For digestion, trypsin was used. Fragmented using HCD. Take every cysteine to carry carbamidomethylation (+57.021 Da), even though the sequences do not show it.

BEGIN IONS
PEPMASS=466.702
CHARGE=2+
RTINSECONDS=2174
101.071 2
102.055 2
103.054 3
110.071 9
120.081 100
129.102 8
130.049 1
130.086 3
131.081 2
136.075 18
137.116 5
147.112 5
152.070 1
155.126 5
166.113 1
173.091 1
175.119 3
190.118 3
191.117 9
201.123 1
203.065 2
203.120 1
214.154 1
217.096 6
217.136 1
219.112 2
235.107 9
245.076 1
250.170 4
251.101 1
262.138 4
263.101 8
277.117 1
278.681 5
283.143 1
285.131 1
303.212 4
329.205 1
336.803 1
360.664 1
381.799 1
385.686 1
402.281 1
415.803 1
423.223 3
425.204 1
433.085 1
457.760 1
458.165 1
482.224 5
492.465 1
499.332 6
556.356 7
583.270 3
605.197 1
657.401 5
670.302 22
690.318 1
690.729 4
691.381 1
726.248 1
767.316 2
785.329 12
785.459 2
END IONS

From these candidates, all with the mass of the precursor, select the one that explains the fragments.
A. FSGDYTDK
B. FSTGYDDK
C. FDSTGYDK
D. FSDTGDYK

It is C, FDSTGYDK. How many b and y ions match? 4 for A, 4 for B, 8 for C and 6 for D.

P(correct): 99%
Annotated peaks: 120.081 imm. F | 129.102 y1-18 | 130.086 y1-17 | 136.075 imm. Y | 147.112 y1 | 203.065 internal-DS | 235.107 a2 | 262.138 y2 | 263.101 b2 | 425.204 y3 | 482.224 y4 | 583.270 y5 | 670.302 y6 | 767.316 y7-18 | 785.329 y7
Looks chimeric with: FASDDEHDEHDENGATGPVKR, charge 5, m/z 466.00; its peaks: 175.119 y1 | 219.112 b2 | 303.212 y2 | 402.281 y3 | 499.332 y4 | 556.356 y5 | 657.401 y6 | 785.459 y8